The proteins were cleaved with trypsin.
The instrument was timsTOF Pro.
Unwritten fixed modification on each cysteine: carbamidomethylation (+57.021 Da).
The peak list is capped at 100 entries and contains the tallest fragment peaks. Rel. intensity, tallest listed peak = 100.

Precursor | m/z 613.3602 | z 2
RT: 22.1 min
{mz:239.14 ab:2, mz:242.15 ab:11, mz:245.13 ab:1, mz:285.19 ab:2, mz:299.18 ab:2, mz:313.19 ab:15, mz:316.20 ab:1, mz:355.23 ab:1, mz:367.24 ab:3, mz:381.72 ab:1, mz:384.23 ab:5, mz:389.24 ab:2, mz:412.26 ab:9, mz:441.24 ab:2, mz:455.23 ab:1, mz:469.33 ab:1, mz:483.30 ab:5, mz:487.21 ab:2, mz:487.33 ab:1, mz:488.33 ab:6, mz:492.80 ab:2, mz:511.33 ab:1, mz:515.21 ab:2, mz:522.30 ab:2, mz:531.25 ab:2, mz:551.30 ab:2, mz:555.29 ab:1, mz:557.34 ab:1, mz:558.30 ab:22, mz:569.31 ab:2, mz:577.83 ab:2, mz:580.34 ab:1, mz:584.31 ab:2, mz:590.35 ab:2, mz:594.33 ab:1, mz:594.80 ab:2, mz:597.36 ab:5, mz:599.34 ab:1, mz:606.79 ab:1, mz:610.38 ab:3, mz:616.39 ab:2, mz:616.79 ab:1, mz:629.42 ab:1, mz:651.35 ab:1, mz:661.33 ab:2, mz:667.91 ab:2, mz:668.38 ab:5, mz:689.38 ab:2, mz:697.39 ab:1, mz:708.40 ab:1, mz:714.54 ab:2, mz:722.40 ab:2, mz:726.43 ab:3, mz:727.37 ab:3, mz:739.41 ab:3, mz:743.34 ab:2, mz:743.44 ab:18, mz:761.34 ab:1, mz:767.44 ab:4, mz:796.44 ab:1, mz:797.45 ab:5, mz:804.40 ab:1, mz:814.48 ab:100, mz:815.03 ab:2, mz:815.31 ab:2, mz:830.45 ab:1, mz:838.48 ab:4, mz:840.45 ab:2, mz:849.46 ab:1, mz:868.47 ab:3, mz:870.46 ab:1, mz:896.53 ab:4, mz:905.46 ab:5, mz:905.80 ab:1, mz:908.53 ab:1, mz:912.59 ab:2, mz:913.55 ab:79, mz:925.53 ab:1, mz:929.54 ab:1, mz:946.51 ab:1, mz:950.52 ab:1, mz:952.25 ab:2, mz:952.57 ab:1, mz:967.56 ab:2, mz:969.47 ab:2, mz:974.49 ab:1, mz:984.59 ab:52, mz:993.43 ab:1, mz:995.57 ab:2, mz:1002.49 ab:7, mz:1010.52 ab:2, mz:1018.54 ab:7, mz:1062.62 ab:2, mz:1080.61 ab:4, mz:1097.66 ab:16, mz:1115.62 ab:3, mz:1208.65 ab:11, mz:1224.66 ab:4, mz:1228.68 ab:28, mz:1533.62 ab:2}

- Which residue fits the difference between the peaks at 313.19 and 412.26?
  The gap amounts to 99.07; the matching residue is valine (V) at residue mass 99.07.

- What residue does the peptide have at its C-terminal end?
  K = lysine.

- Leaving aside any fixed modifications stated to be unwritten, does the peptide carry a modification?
  No modifications to list.

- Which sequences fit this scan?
  GALAVAQQQLVK
Probability correct: 90%

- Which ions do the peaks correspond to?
  242.15: b3, 285.19: a4, 313.19: b4, 412.26: b5, 483.30: b6, 487.33: y4, 492.80: y9^2, 594.33: b7-NH3, 722.40: b8-NH3, 739.41: b8, 743.44: y6, 797.45: y7-NH3, 814.48: y7, 849.46: b9-H2O, 896.53: y8-NH3, 913.55: y8, 967.56: y9-NH3, 984.59: y9, 1097.66: y10

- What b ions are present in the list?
  b3, b4, b5, b6 and b8.

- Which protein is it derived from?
  Uncharacterized protein (AM587_10013517, A0A0W8DW19), residues 132 to 143; number of other genes with the same peptide: 1.